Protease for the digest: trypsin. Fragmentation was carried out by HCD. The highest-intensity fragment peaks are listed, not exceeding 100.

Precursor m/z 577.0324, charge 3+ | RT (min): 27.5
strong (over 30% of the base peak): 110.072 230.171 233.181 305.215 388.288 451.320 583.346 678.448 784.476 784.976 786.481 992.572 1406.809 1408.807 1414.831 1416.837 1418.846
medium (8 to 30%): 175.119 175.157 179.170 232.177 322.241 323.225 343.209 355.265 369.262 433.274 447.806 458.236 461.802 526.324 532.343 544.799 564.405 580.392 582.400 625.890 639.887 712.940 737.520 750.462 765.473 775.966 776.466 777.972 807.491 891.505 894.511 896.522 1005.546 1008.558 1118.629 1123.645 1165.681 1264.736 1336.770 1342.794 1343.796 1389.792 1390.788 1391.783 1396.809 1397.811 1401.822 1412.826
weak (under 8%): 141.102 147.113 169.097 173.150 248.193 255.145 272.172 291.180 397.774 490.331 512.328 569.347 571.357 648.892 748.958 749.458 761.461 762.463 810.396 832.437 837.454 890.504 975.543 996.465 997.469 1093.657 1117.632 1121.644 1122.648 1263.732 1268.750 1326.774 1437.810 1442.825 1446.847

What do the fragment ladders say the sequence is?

The precursor ion (m/z 577.0324, charge 3+) has a neutral mass of 1728.075 Da.

y-ion series, C-terminus onward, starting at 19.018 (water plus a proton):
y1 451.320: +432.302 = K(+304.21)
y2 564.405: +113.085 = L/I
y3 678.448: +114.043 = N
y4 807.491: +129.043 = E
y6 992.572: +185.081 = a gap that could be A + N, or G + Q
Whole peptide (MH+) minus the last y ion: 736.51 = K(+304.21) with the terminal +304.21

b ladder, starting at 1.007 for a proton, read from the N-terminus:
b1 737.520: +736.513 = K(+304.21) with the terminal +304.21
b(n) 1165.681: +428.161 = a stretch of undetermined residues
Last b -> MH+ - H2O (whole peptide): 545.39 = a gap that could be K(+304.21) + L/I

So far the sequence reads (tmtpro)-K(tmtpro)[185.081]ENLK(tmtpro), with masses in place of the unread parts. Each L may be isoleucine.

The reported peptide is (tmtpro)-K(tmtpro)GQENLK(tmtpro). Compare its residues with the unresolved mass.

185.081 Da is GQ, whose residues add up to 185.080.
The peptide's calculated mass is 1728.072 Da.

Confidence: almost certain
Assigned peaks: 305.22 (cleaved tag), 369.26 (b1++), 397.77 (b2++), 451.32 (y1), 461.80 (b3++), 526.32 (b4++), 564.41 (y2), 571.36 (p-NH3+++), 583.35 (b5++), 639.89 (b6++), 678.45 (y3), 737.52 (b1), 807.49 (y4), 975.54 (y6-NH3), 992.57 (y6), 1165.68 (b5)